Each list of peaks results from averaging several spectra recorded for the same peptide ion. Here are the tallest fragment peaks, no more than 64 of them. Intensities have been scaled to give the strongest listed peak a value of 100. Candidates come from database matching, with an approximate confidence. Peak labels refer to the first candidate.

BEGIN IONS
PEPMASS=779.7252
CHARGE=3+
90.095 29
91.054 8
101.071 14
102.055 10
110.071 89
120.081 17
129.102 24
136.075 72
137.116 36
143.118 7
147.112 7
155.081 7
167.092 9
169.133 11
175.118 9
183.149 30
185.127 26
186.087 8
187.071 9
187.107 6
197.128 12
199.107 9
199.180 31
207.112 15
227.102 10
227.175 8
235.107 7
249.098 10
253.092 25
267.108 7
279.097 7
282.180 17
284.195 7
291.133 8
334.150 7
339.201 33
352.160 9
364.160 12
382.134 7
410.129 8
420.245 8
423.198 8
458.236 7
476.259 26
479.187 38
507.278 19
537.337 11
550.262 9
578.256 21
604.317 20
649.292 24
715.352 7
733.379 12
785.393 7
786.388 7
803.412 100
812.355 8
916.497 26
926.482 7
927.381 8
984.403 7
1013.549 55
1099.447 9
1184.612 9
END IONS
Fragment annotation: y7 (803.412), immonium H (110.071), immonium Y (136.075), y9 (1013.549), internal-PEHD (479.187), y3 (339.201), a2 (199.180), y1 (185.127), y8 (916.497), y4 (476.259), internal-HD (253.092), internal-PEHDVA (649.292), internal-PEHDV (578.256), y5 (604.317), y9 2+ (507.278), y2 (282.180), internal-AY-CO (207.112), immonium Q (101.071), internal-PEH (364.160), internal-PE (227.102), immonium E (102.055), internal-EH-H2O (249.098), y11 (1184.612), internal-PE-CO (199.107), internal-HDV (352.160), internal-HDVA (423.198), b2 (227.175), y6-NH3 (715.352), internal-YD (279.097), internal-GP (155.081), internal-EHD (382.134), internal-EH (267.108), internal-AY (235.107)
Possible peptides:
  LLPEHDVAYDGNPLAQQHGPR[Label:13C(6)15N(4)]	0.99
Modifications: a heavy SILAC label on R21
Share of listed intensity explained: 69%
Protein: Ribosomal small subunit pseudouridine synthase A (rsuA, P0AA43)
Protein's organism: Escherichia coli
Residues the ladder does not order: P3-D10, G11-N12, A15-Q16

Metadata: The biological material was derived from Escherichia coli. These are HCD spectra.